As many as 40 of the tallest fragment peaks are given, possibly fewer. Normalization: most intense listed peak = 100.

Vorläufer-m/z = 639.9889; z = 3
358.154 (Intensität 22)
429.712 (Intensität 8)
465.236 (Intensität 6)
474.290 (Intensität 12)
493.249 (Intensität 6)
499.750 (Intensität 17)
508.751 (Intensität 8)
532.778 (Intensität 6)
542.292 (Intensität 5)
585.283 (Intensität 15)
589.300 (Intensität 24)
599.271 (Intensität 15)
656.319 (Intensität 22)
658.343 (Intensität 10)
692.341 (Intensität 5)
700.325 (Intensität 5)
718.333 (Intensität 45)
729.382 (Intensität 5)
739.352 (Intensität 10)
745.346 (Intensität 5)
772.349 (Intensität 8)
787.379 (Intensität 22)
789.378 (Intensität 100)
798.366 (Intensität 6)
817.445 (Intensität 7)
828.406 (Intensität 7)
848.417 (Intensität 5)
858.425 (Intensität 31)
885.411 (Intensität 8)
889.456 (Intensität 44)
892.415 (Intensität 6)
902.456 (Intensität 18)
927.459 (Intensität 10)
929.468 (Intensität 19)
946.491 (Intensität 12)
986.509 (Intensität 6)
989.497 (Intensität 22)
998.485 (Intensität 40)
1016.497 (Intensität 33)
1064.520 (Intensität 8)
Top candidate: LSEKEAEAASLAEDAQQK (fairly confident)
Mods: none; Chemical formula: C79H132N22O33; Mass error: +6.3 ppm; Backbone bonds with an ion: 8 of 17; Order not fixed by the main ion series: L1-A6, D14-K18
Interpreted peaks: y5 at 589.300; y6 at 718.333; y7 at 789.378; y8 at 902.456; y9 at 989.497; b6 at 658.343; b7 at 787.379; b8 at 858.425; b8^2 at 429.712; b9 at 929.468; b9^2 at 465.236; b10 at 1016.497; b10^2 at 508.751; y6-H2O at 700.325; y7-NH3 at 772.349; b10-H2O at 998.485; b10-H2O^2 at 499.750; b13-H2O^2 at 656.319

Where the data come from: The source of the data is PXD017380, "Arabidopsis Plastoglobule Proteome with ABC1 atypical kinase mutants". The biological source of the sample is Arabidopsis thaliana. Recorded for this sample: strain: Col-0; time: 2.5 weeks growth; medium: soil, 16 hour photoperiod. The digestion used trypsin. The measurements were made on Q Exactive.